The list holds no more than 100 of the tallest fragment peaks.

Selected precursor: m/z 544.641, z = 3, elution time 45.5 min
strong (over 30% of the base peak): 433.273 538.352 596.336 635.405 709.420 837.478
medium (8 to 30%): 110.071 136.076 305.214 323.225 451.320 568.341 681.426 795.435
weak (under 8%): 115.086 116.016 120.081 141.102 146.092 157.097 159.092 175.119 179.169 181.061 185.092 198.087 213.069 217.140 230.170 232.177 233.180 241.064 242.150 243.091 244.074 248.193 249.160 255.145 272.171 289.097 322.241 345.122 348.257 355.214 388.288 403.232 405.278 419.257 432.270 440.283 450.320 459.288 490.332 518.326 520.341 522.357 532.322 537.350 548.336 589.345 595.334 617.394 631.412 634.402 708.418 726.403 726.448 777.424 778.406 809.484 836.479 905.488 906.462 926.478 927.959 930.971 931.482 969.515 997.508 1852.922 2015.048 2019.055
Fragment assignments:
- b2, 596.336
- y3, 635.405
- b1, 433.273
- b3, 709.420
- y2, 538.352
- b4, 837.478
- y1, 451.320
- Y immonium, 136.076
- y4, 795.435
- a2, 568.341
- cleaved tag, 305.214
- a3, 681.426
- a4, 809.484
- b5, 997.508
- y4-H2O, 777.424
- a1, 405.278
- internal-LQ, 242.150
- y2-H2O, 520.341
- y3-H2O, 617.394
- internal-PS-CO, 157.097
- a5, 969.515
- internal-QC[Carbamidomethyl], 289.097
- y5-H2O, 905.488
- internal-PS, 185.092
- y4-NH3, 778.406
- y5-NH3, 906.462
- internal-C[Carbamidomethyl]PS, 345.122
Suggested sequence: [TMTpro]-QYLQC[Carbamidomethyl]PSK[TMTpro] (confidence 0.99)
Modifications: a TMTpro tag on the N-terminus, carbamidomethylation on C5 and a TMTpro tag on K8
Formula: C60[13C]14H120N14[15N]4O20S
Bonds covered: 7 of 7
Protein: SHC-transforming protein 3 (Shc3, O70143)
Position in protein: 307-314
Taxon: Rattus norvegicus
Precursor neutral mass: 1630.901 Da

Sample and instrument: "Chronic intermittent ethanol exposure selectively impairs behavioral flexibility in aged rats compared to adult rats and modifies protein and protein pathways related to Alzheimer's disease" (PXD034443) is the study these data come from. The biological material was derived from Rattus norvegicus. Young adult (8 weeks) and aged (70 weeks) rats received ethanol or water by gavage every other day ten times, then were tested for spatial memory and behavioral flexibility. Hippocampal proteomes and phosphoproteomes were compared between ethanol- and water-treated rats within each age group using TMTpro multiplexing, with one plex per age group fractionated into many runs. The sample: material: hippocampus; time: aged (70 weeks old at start); tmt mix: ethanol gavage and water gavage rats; fraction: 10. Enzyme used for proteolysis: trypsin. The peptides were measured on Q Exactive HF.